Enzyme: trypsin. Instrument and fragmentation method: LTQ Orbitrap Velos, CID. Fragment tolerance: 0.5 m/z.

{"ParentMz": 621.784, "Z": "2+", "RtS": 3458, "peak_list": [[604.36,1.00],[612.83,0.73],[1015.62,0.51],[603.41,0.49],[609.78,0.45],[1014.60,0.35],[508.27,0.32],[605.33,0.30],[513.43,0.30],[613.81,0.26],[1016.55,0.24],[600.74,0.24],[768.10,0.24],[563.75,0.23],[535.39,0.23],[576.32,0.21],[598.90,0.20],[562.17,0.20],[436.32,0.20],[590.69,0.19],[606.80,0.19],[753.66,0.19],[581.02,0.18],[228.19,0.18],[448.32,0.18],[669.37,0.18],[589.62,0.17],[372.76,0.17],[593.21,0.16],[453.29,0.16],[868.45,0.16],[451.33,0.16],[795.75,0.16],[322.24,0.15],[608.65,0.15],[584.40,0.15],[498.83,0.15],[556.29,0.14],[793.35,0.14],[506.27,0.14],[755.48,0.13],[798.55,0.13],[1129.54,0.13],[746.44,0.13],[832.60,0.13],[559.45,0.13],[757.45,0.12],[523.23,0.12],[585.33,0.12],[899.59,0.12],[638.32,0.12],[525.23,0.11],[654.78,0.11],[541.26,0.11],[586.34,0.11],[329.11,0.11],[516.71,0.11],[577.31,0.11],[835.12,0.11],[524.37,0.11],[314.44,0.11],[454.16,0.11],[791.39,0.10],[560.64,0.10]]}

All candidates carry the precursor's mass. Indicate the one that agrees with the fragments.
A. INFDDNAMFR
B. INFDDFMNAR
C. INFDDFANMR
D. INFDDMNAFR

A. Matches among the b and y ions: 11 for A, 8 for B, 8 for C and 9 for D.

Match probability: 0.99
Labelled peaks: 322.24 (y2) | 453.29 (y3) | 638.32 (y5) | 868.45 (y7) | 1015.62 (y8) | 508.27 (y8 2+) | 1129.54 (y9) | 228.19 (b2) | 436.32 (y3-NH3) | 506.27 (y4-H2O) | 612.83 (parent-H2O 2+) | 1016.55 (y8 iso1)